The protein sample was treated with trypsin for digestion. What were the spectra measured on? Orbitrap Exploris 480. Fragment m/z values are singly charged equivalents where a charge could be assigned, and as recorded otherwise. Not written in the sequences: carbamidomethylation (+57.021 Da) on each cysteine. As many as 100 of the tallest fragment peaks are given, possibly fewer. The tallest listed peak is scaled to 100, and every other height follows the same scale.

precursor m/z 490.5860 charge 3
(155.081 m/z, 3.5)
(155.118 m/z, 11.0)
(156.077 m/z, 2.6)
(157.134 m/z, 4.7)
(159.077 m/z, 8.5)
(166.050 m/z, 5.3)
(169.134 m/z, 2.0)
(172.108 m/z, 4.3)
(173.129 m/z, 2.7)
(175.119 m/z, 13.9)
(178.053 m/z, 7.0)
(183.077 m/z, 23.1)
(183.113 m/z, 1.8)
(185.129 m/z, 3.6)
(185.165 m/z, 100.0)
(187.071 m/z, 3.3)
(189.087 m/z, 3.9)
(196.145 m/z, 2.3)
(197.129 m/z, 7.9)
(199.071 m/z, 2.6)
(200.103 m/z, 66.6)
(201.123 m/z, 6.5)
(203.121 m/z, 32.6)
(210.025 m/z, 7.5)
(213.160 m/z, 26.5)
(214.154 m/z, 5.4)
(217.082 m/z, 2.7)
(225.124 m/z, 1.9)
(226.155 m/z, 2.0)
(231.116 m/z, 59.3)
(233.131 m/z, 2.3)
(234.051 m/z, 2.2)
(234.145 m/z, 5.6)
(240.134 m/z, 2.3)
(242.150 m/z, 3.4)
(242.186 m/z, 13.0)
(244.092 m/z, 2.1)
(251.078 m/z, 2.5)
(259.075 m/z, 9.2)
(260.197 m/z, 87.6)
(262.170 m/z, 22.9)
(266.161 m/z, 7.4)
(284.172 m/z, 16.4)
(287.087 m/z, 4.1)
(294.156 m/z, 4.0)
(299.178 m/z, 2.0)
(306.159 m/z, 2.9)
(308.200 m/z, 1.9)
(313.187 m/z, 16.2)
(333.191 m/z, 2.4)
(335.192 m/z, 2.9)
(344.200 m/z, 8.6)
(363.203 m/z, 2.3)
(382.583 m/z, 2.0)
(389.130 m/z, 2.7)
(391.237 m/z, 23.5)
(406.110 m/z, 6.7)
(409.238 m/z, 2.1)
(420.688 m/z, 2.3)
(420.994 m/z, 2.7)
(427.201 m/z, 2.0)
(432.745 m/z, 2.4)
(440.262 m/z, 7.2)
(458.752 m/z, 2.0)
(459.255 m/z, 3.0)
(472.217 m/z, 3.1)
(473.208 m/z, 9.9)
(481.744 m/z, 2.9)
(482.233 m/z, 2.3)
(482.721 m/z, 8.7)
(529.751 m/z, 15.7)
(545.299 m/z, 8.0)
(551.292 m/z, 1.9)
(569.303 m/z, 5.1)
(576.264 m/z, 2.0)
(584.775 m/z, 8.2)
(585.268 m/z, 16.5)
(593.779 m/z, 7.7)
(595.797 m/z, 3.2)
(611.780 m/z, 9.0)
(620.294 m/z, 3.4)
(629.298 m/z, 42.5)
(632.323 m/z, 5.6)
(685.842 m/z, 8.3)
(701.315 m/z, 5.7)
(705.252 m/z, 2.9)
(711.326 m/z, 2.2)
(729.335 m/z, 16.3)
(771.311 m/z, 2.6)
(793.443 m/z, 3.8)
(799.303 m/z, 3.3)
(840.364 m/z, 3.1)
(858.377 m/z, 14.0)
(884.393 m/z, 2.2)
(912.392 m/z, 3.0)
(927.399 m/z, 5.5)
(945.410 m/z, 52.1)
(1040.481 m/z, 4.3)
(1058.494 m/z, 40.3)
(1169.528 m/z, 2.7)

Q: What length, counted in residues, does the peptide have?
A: 12 residues.

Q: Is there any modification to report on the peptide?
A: Yes, the peptide carries formylation on K10.

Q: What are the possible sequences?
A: VIAQLSECEK[Formyl]HK 0.90

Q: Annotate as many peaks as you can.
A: a2+ at 185.165 | y7+ at 945.410 | y10++ at 629.298 | y8+ at 1058.494 | b2+ at 213.160 | y2+ at 284.172 | y5+ at 729.335 | internal IAQ at 313.187 | y8++ at 529.751 | y6+ at 858.377 | y7++ at 473.208 | y11++ at 685.842 | y9-H2O++ at 584.775 | y9++ at 593.779 | y2-H2O+ at 266.161 | y3+ at 440.262 | y7-H2O+ at 927.399 | y4+ at 569.303 | y8-H2O+ at 1040.481 | y10-H2O++ at 620.294 | y6-H2O+ at 840.364 | y6-H2O++ at 420.688 | y5-H2O+ at 711.326 | y4-H2O+ at 551.292

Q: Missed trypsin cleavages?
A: No missed sites.

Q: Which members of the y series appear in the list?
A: y2, y3, y4, y5, y6, y7, y8, y9, y10 and y11.

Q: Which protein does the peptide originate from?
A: DNA repair protein RAD50 (RAD50, Q92878), residues 983 to 994.